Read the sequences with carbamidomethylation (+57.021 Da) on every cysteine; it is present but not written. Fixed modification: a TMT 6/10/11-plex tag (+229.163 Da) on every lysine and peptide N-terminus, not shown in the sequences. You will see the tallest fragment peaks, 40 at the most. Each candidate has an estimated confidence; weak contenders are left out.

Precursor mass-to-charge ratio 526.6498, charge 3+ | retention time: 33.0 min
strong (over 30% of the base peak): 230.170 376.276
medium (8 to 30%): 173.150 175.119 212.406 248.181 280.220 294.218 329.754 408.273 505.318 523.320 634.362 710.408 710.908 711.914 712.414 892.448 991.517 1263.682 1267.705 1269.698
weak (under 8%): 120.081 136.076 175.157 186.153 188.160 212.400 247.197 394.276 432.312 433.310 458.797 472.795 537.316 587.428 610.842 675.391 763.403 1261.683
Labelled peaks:
* 376.28 = y1 +K
* 505.32 = y2 +E
* 634.36 = y3 +E
* 763.40 = y4 +E
* 892.45 = y5 +E
* 991.52 = y6 +V
* 587.43 = b1 +K
* 294.22 = b1^2
* 408.27 = b3^2 +VE
* 472.80 = b4^2 +E
* 537.32 = b5^2 +E
* 230.17 = intact tag
Putative peptide: KVEEEEK
Confidence in the match: almost certain, 99%
Explained intensity: 44%
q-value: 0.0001
From protein: GRB10-interacting GYF protein 2 (Gigyf2, Q6Y7W8)

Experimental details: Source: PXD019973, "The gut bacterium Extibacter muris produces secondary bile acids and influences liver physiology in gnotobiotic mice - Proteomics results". Organism(s): Mus musculus. Recorded for this sample: material: liver. Digestion: trypsin. The peptides were measured on Q Exactive HF.